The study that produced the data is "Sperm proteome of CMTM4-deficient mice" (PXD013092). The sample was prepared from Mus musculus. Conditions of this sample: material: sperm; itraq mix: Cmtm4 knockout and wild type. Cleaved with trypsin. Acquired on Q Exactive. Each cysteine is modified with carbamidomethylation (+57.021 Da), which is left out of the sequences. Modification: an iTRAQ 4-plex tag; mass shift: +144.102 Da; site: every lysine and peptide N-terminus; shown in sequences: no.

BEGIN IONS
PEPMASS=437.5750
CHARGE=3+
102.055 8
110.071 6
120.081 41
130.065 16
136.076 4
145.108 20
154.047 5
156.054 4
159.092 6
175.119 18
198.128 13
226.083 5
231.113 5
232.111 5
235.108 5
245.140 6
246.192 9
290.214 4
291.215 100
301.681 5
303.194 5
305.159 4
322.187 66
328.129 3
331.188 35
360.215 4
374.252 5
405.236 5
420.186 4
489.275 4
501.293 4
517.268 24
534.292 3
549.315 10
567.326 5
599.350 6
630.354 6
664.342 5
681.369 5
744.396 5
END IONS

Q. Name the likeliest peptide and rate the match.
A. WWINEFK
Confidence in the match: 0.99

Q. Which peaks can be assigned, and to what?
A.
ion	m/z
Imm-E	102.06
Imm-F	120.08
intact tag	145.11
Imm-W	159.09
y1	291.22
a1	303.19
b1	331.19
a2	489.28
b2	517.27
y3-H2O	549.32
y3	567.33
b3	630.35
y4-NH3	664.34
y4	681.37
b4	744.40

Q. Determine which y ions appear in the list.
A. y1, y3 and y4.

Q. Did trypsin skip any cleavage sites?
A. None present.

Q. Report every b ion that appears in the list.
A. b1, b2, b3 and b4.